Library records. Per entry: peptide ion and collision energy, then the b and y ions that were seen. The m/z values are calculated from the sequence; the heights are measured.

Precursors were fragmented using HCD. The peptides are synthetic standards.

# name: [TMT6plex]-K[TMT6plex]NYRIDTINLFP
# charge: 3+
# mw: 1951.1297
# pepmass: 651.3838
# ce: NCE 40
116.071 (0.53) y1
263.139 (0.10) y2
510.821 (0.03) b4^2
567.363 (0.01) b5^2
624.877 (0.39) b6^2
675.401 (0.17) b7^2
731.943 (0.14) b8^2
788.964 (1.00) b9^2
845.506 (0.08) b10^2
919.040 (0.01) b11^2
1248.746 (0.01) b6

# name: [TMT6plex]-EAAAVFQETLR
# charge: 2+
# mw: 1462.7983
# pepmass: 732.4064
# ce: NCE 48
175.119 (0.70) y1
288.203 (0.12) y2
359.213 (0.48) b1
389.251 (0.16) y3
397.214 (0.04) y6^2
430.250 (0.40) b2
501.287 (0.68) b3
518.293 (0.04) y4
572.324 (1.00) b4
646.352 (0.03) y5
671.393 (0.49) b5
793.420 (0.03) y6
818.461 (0.08) b6
892.489 (0.02) y7
946.520 (0.02) b7
963.526 (0.01) y8
1034.563 (0.01) y9
1105.600 (0.03) y10

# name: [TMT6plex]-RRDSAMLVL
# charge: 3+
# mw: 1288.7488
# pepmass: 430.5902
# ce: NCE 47
132.102 (0.71) y1
231.170 (0.10) y2
271.690 (0.41) b2^2
329.203 (0.29) b3^2
344.254 (0.20) y3
372.719 (0.92) b4^2
386.271 (0.13) b1
408.238 (1.00) b5^2
452.750 (0.04) y8^2
473.758 (0.27) b6^2
542.372 (0.04) b2
546.332 (0.03) y5
744.431 (0.04) b4
815.469 (0.15) b5
904.492 (0.03) y8
946.509 (0.04) b6

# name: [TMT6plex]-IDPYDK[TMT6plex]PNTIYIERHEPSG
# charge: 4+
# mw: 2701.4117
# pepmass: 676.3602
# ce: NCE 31
163.071 (0.08) y2
260.124 (0.61) y3
341.667 (0.04) y6^2
343.254 (0.07) b1
389.167 (0.02) y4
406.188 (0.01) y7^2
458.281 (0.58) b2
462.730 (0.05) y8^2
526.226 (0.01) y5
544.262 (0.11) y9^2
555.334 (0.09) b3
595.845 (1.00) b6^2
600.804 (0.03) y10^2
624.006 (0.04) y14^3
644.371 (0.04) b7^2
662.348 (0.04) y15^3
682.327 (0.06) y6
701.393 (0.17) b8^2
718.397 (0.02) b4
726.405 (0.10) b14^3
749.053 (0.16) y17^3
751.916 (0.40) b9^2
756.876 (0.04) y13^2
772.091 (0.16) b15^3
808.458 (0.21) b10^2
811.369 (0.14) y7
815.106 (0.46) b16^3
833.424 (0.15) b5
889.990 (0.09) b11^2
924.453 (0.18) y8
935.505 (0.04) y14^2
993.018 (0.02) y15^2
1011.053 (0.01) b13^2
1087.517 (0.35) y9
1200.601 (0.03) y10
1301.648 (0.01) y11

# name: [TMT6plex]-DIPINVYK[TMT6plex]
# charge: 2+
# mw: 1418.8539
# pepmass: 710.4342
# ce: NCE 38
376.276 (0.24) y1
458.281 (1.00) b2
539.339 (0.24) y2
555.334 (0.05) b3
638.407 (0.09) y3
668.418 (0.06) b4
752.450 (0.15) y4
782.461 (0.13) b5
865.534 (0.03) y5
881.529 (0.08) b6
962.587 (0.43) y6
1044.593 (0.02) b7

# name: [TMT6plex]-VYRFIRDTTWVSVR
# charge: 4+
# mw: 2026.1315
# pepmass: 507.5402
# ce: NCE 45
175.119 (1.00) y1
274.187 (0.10) y2
324.705 (0.16) b3^2
329.239 (0.23) b1
355.557 (0.07) b6^3
361.219 (0.67) y3
374.211 (0.02) y6^2
393.899 (0.18) b7^3
398.239 (0.07) b4^2
427.582 (0.02) b8^3
454.781 (0.06) b5^2
460.288 (0.52) y4
492.302 (0.10) b2
523.291 (0.07) b10^3
532.832 (0.03) b6^2
585.324 (0.02) b12^3
590.345 (0.04) b7^2
616.841 (0.02) y10^2
618.347 (0.11) b13^3
646.367 (0.19) y5
690.375 (0.05) y11^2
691.393 (0.05) b9^2
747.415 (0.07) y6
848.462 (0.05) y7
963.489 (0.02) y8

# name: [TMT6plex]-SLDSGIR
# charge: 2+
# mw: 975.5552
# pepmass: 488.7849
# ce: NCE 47
175.119 (1.00) y1
288.203 (0.07) y2
317.202 (0.20) b1
430.286 (0.16) b2
432.257 (0.68) y4
545.313 (0.42) b3
547.283 (0.04) y5
632.345 (0.17) b4
660.367 (0.03) y6
689.367 (0.24) b5

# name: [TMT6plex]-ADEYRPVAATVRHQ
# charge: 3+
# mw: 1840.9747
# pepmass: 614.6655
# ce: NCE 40
147.076 (0.13) y1
284.135 (0.31) y2
301.207 (0.14) b1
416.234 (0.64) b2
432.724 (0.47) b5^2
440.236 (0.08) y3
539.305 (0.08) y4
545.277 (1.00) b3
566.303 (0.11) b8^2
601.822 (0.13) b9^2
640.353 (0.12) y5
649.360 (0.43) y11^2
652.346 (0.21) b10^2
701.880 (0.17) b11^2
708.340 (0.28) b4
711.390 (0.17) y6
713.881 (0.20) y12^2
779.931 (0.10) b12^2
782.427 (0.41) y7
881.495 (0.14) y8
978.548 (0.92) y9

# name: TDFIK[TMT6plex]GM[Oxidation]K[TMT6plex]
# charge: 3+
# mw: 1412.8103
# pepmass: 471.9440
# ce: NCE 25
217.082 (0.24) b2
262.159 (0.02) y2^2
290.670 (0.03) y3^2
364.150 (0.30) b3
376.276 (0.21) y1
417.750 (0.07) b5^2
446.260 (0.02) b6^2
469.299 (1.00) y4^2
477.234 (0.03) b4
519.778 (0.01) b7^2
523.311 (0.06) y2
525.841 (0.33) y5^2
580.333 (0.42) y3
599.375 (0.23) y6^2
656.889 (0.04) y7^2
834.492 (0.01) b5

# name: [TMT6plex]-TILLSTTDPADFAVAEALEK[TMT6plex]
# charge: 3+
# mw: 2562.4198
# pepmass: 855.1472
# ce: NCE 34
376.276 (0.71) y1
444.302 (0.14) b2
505.318 (0.82) y2
557.386 (0.24) b3
618.402 (0.73) y3
670.470 (0.24) b4
689.440 (0.52) y4
818.482 (0.46) y5
889.519 (0.67) y6
959.597 (0.17) b7
988.588 (0.21) y7
1059.625 (0.14) y8
1074.624 (1.00) b8
1357.741 (0.21) b11

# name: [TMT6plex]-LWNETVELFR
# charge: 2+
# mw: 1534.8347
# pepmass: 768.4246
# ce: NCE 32
175.119 (0.65) y1
322.187 (0.09) y2
343.254 (0.90) b1
435.271 (0.51) y3
529.334 (0.27) b2
564.314 (0.08) y4
643.377 (0.15) b3
663.382 (0.08) y5
764.430 (0.31) y6
772.419 (0.37) b4
873.467 (0.34) b5
893.473 (0.17) y7
972.535 (0.27) b6
1007.516 (0.44) y8
1101.578 (0.85) b7
1193.595 (1.00) y9
1214.662 (0.36) b8
1361.730 (0.24) b9

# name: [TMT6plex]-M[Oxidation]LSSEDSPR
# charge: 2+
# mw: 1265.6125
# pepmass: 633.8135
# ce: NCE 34
175.119 (0.13) y1
272.172 (0.10) y2
359.204 (1.00) y3
377.206 (0.10) b1
474.231 (0.14) y4
577.322 (0.02) b3
664.354 (0.03) b4
690.305 (0.06) y6
777.337 (0.07) y7
793.396 (0.04) b5
890.421 (0.11) y8
908.423 (0.21) b6
995.455 (0.05) b7

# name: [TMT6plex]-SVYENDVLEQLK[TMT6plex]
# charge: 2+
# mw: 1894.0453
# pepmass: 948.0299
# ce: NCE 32
317.202 (0.53) b1
376.276 (0.91) y1
416.271 (0.67) b2
489.360 (0.48) y2
579.334 (0.39) b3
617.418 (0.58) y3
708.377 (0.45) b4
746.461 (0.44) y4
822.419 (0.16) b5
859.545 (0.46) y5
937.446 (1.00) b6
958.613 (0.52) y6
1036.515 (0.48) b7
1073.640 (0.14) y7
1149.599 (0.30) b8
1187.683 (0.26) y8
1278.641 (0.34) b9
1316.726 (0.18) y9
1406.700 (0.22) b10
1479.789 (0.28) y10
1519.784 (0.14) b11
1578.858 (0.09) y11

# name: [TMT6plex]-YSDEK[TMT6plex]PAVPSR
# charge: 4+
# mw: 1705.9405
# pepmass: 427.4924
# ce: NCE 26
175.119 (0.19) y1
180.106 (0.07) y3^2
262.151 (0.04) y2
313.685 (0.56) y6^2
359.204 (0.53) y3
458.272 (0.23) y4
480.266 (0.19) b2
492.314 (0.19) y7^2
529.309 (0.18) y5
541.300 (1.00) b5^2
556.835 (0.07) y8^2
595.292 (0.24) b3
614.348 (0.12) y9^2
625.345 (0.15) b7^2
626.362 (0.68) y6
724.335 (0.04) b4